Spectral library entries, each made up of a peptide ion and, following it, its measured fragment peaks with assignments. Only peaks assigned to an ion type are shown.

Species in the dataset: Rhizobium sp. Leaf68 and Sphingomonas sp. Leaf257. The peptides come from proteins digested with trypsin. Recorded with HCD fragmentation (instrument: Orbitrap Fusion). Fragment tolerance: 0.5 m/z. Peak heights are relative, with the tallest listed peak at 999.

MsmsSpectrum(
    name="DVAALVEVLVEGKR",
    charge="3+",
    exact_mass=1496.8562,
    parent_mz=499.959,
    peaks=[(157.08, 40, "y1-H2O"), (175.10, 83, "y1"), (187.07, 999, "a2"), (215.07, 253, "b2"), (286.16, 102, "b3"), (342.21, 37, "y3-H2O"), (360.21, 102, "y3"), (465.39, 77, "y8++"), (489.30, 129, "y4"), (514.96, 174, "y9++"), (571.37, 91, "y10++ or y5-NH3"), (588.41, 217, "y5"), (606.97, 59, "y11++"), (642.53, 154, "y12++"), (701.48, 328, "y6"), (702.39, 51, "y6 isotope"), (800.54, 201, "y7"), (801.55, 37, "y7 isotope"), (929.58, 336, "y8"), (930.60, 95, "y8 isotope"), (1028.64, 100, "y9")]
)
Reliability: 99%

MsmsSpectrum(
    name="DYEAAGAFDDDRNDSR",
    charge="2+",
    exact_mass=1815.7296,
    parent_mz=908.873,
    peaks=[(175.08, 46, "y1"), (251.10, 84, "a2"), (262.18, 999, "y2"), (278.99, 117, "b2"), (408.12, 63, "b3"), (479.17, 62, "b4"), (491.31, 63, "y4"), (570.23, 36, "y9++"), (630.29, 68, "y5-NH3"), (647.33, 94, "y5"), (648.34, 43, "y5 isotope"), (660.20, 44, "b7-H2O"), (669.77, 105, "y12++"), (678.26, 69, "b7"), (705.41, 173, "y13++"), (744.43, 42, "y6-H2O"), (762.32, 109, "y6"), (763.38, 42, "y6 isotope"), (851.54, 803, "y15++"), (860.38, 39, "y7-NH3"), (877.23, 100, "y7"), (1555.62, 103, "b14"), (1556.62, 52, "b14 isotope")]
)
Reliability: 99%